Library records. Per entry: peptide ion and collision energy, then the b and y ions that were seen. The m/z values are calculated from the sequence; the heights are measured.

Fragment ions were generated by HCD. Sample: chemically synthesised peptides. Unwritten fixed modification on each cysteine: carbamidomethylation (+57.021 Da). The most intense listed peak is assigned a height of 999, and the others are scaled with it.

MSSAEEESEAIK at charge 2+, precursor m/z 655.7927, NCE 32
147.113 393 y1
219.080 485 b2
260.197 168 y2
306.112 103 b3
331.234 258 y3
377.149 37 b4
460.277 116 y4
547.309 443 y5
676.351 446 y6
805.394 931 y7
934.436 949 y8
1005.474 595 y9
1092.505 999 y10
1179.538 814 y11

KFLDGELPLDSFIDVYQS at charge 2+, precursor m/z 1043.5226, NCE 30
106.050 19 y1
234.108 448 y2
276.171 25 b2
389.255 86 b3
397.172 389 y3
496.240 24 y4
504.282 131 b4
507.287 6 b9++
561.303 23 b5
564.800 46 b10++
608.316 142 b11++
611.267 22 y5
681.851 123 b12++
690.346 235 b6
738.393 81 b13++
795.906 254 b14++
803.430 999 b7
845.440 111 b15++
900.483 37 b8
926.972 24 b16++
991.001 14 b17++
1013.567 134 b9
1128.594 159 b10
1215.626 140 b11
1283.615 73 y11
1362.694 115 b12
1475.778 57 b13
1590.805 20 b14
1689.873 8 b15

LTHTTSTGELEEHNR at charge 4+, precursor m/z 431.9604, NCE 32
175.119 197 y1
213.614 109 y3++
215.139 153 b2
278.135 70 y4++
289.162 300 y2
342.657 145 y5++
352.198 156 b3
362.172 42 y9+++
391.183 44 y10+++
399.199 627 y6++
400.201 78 b8++
426.221 499 y3
453.246 99 b4
463.720 152 y7++
492.231 999 y8++
504.234 70 y13+++
537.917 73 y14+++
542.755 343 y9++
554.293 82 b5
555.263 637 y4
586.271 122 y10++
641.325 73 b6
684.306 732 y5
687.318 105 y12++
797.390 359 y6
799.394 51 b8
926.433 54 y7
983.454 75 y8

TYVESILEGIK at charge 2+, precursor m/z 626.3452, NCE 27
147.113 49 y1
260.197 10 y2
265.118 999 b2
317.218 91 y3
364.187 170 b3
444.755 3 y8++
446.261 73 y4
493.229 45 b4
494.290 51 y9++
559.345 113 y5
575.821 23 y10++
580.261 11 b5
672.429 69 y6
693.345 8 b6
759.461 346 y7
806.429 3 b7
888.504 590 y8
935.472 2 b8
987.572 858 y9
992.494 4 b9
1105.578 2 b10
1150.635 20 y10

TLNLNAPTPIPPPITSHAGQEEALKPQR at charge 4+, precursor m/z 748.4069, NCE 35
175.119 118 y1
215.139 208 b2
303.178 18 y2
329.182 221 b3
356.727 16 y6++
400.230 373 y3
421.248 29 y7++
442.266 73 b4
517.934 18 y14+++
528.325 110 y4
556.309 54 b5
578.309 37 y10++
587.980 171 y16+++
613.828 28 y11++
620.331 644 y17+++
627.346 262 b6
641.409 61 y5
652.681 826 y18+++
682.357 100 y12++
712.446 91 y6
725.873 40 y13++
776.397 104 y14++
812.440 30 y23+++
825.446 74 b8
832.939 38 y15++
841.489 60 y7
881.466 402 y16++
929.992 546 y17++
970.532 90 y8
978.518 999 y18++
1035.061 24 y19++
1035.583 41 b10
1083.587 27 y20++
1098.590 22 y9
1155.612 113 y10
1226.649 68 y11
1363.708 36 y12
1450.740 26 y13
1551.787 26 y14
1761.924 28 y16

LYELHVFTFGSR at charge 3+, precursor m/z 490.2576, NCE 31
175.119 58 y1
233.624 10 y4++
262.151 15 y2
277.155 83 b2
319.172 136 y3
328.674 37 b5++
406.197 41 b3
466.241 186 y4
475.746 599 y8++
519.281 7 b4
532.288 195 y9++
567.289 344 y5
596.809 176 y10++
656.340 59 b5
678.341 481 y11++
714.357 999 y6
755.409 26 b6
813.425 678 y7
902.477 11 b7
950.484 201 y8
1063.568 64 y9
1192.611 6 y10

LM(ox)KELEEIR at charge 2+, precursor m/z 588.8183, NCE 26
175.119 75 y1
261.127 354 b2
288.203 271 y2
389.222 50 b3
417.246 81 y3
458.759 327 y7++
518.264 96 b4
532.276 472 y8++
546.288 139 y4
631.348 48 b5
659.372 250 y5
760.391 42 b6
788.415 491 y6
889.434 109 b7
916.510 999 y7
1002.518 40 b8

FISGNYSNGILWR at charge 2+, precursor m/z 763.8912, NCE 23
175.119 235 y1
261.160 534 b2
348.192 226 b3
361.198 236 y2
474.282 313 y3
519.256 92 b5
633.815 500 y11++
644.388 202 y5
682.320 109 b6
690.357 98 y12++
758.431 125 y6
845.463 613 y7
1008.526 313 y8
1122.569 125 y9
1179.591 248 y10
1266.623 999 y11

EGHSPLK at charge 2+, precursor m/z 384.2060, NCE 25
147.113 999 y1
187.071 33 b2
254.611 14 b5++
260.197 127 y2
291.174 838 y5++
319.685 456 y6++
324.130 303 b3
357.250 607 y3
411.162 309 b4
444.282 759 y4
508.215 118 b5
581.341 137 y5
621.299 384 b6
638.362 92 y6

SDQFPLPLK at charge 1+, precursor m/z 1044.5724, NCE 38
147.113 323 y1
203.066 245 b2
260.197 263 y2
331.125 569 b3
357.250 999 y3
470.334 68 y4
478.193 158 b4
567.386 115 y5
575.246 71 b5